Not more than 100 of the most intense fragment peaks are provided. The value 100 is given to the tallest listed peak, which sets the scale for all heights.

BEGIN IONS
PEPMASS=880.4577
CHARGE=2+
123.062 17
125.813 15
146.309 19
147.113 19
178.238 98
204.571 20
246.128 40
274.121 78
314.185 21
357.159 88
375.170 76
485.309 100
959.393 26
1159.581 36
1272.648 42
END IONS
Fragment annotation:
- y1, 147.113
- a2, 246.128
- b2, 274.121
- b3-H2O, 357.159
- b3, 375.170
- y4, 485.309
- y10, 1159.581
- y11, 1272.648
Top hit: C[Carbamidomethyl]LTILNC[Carbamidomethyl]ALDTPQLK (probable, 90%)
Modified residues: carbamidomethylation on C1 and carbamidomethylation on C7 | Theoretical neutral mass: 1758.9008 Da | Explained intensity: 69% | Source protein: Condensin complex subunit 3 (LOC113502750, A0A7E5WHQ5) | Taxon: Trichoplusia ni | Observed mass: 1758.901 Da | Order not shown by the fragments: C1-L2, N6-T11, P12-L14

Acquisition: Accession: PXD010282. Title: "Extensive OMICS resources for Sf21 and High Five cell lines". The study's record names Spodoptera frugiperda and Trichoplusia ni. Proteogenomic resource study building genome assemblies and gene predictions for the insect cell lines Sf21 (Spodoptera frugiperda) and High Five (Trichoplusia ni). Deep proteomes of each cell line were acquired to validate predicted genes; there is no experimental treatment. The sample: strain: High Five; material: cells; extract: tryptic peptides, high pH reversed-phase prefractionated; method: MaxQuant Andromeda peak list, HCD FTMS. The sample was digested using trypsin. Fragment m/z values are singly charged equivalents where a charge could be assigned, and as recorded otherwise.